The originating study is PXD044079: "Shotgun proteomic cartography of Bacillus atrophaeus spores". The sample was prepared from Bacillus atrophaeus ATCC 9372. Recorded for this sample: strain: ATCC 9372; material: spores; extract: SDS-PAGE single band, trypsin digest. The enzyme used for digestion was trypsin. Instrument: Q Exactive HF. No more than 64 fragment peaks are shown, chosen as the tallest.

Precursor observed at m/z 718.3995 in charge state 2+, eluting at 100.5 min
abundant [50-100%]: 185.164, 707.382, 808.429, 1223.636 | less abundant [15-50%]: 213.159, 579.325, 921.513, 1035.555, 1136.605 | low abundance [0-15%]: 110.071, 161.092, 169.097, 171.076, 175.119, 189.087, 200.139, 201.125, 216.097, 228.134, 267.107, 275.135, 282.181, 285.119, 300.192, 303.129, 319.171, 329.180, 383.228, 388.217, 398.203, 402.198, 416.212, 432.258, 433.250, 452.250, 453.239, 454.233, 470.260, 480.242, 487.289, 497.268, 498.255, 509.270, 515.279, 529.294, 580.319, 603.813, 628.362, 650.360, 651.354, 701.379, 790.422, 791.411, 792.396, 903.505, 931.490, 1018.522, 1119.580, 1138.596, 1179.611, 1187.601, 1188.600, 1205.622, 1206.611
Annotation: y1 at 175.119, y3 at 319.171, y4 at 432.258, y5 at 579.325, y6 at 650.360, y7 at 707.382, y8 at 808.429, y9 at 921.513, y10 at 1035.555, y11 at 1136.605, y12 at 1223.636, b2 at 213.159, b3 at 300.192, b5 at 515.279, b6 at 628.362, y8-H2O at 790.422, y8-NH3 at 791.411, y9-H2O at 903.505, y10-NH3 at 1018.522, y11-NH3 at 1119.580, y12-H2O at 1205.622, y12-NH3 at 1206.611, y12-NH3^2 at 603.813, b3-H2O at 282.181, b4-H2O at 383.228, b5-H2O at 497.268, b5-NH3 at 498.255, a2 at 185.164, a5 at 487.289, int ST-CO at 161.092, int ST-H2O at 171.076, int ST at 189.087, int NL-CO at 200.139, int IS at 201.125, int TN at 216.097, int NL at 228.134, int STN-H2O at 285.119, int STN at 303.129, int TNL at 329.180, int ISTN at 416.212
ID: VISTNLTGAFLGSR (very high)
Modified residues: none; Formula: C63H106N18O20; Error: +1.0 ppm; Intensity explained: 91%; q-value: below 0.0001; Taxon: Bacillus atrophaeus; Neutral mass: 1434.784 Da